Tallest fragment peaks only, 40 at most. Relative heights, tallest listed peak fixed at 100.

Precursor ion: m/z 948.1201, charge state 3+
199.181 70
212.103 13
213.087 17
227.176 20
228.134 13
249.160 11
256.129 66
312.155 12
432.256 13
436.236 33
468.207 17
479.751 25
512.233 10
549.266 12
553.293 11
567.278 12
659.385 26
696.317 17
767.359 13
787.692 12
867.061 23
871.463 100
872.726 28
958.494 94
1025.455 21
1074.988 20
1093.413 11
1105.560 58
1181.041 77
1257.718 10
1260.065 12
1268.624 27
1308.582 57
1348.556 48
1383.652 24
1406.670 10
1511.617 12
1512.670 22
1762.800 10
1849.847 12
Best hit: LIPGTPDVEASSYEDYFSPDNLKER (firm, 99%)
Monoisotopic mass: 2841.3345 Da; Precursor mass error: +1.4 ppm; Matched intensity: 79%; Bond coverage: 13 of 24; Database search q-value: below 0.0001; From protein: Microcephalin (Mcph1, Q7TT79); Protein's organism: Mus musculus; Stretches of unproven order: G4-T5, P6-D7, E9-S11, S12-E14, P19-D20, N21-L22, K23-R25
Ions assigned: 199.181 (a(2)) | 213.087 (PD internal) | 227.176 (b(2)) | 228.134 (NL internal) | 256.129 (PGT internal) | 312.155 (PDV internal) | 432.256 (y(3)) | 436.236 (y(7)(2+)) | 468.207 (PGTPD internal) | 479.751 (y(8)(2+)) | 512.233 (PDVEA internal) | 567.278 (PGTPDV internal) | 659.385 (y(5)) | 871.463 (y(7)) | 872.726 (y(23)(3+)) | 958.494 (y(8)) | 1025.455 (y(17)(2+)) | 1074.988 (y(18)(2+)) | 1105.560 (y(9)) | 1181.041 (y(20)(2+)) | 1260.065 (y(22)(2+)) | 1268.624 (y(10)) | 1308.582 (y(23)(2+)) | 1383.652 (y(11)) | 1762.800 (y(14))

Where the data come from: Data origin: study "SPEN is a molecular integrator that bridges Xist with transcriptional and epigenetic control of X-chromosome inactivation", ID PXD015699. Sample species: Mus musculus. The sample: material: nuclear extract; extract: GFP-trap immunoprecipitate. The digestion used trypsin. Precursors were fragmented using HCD; instrument: Q Exactive HF-X.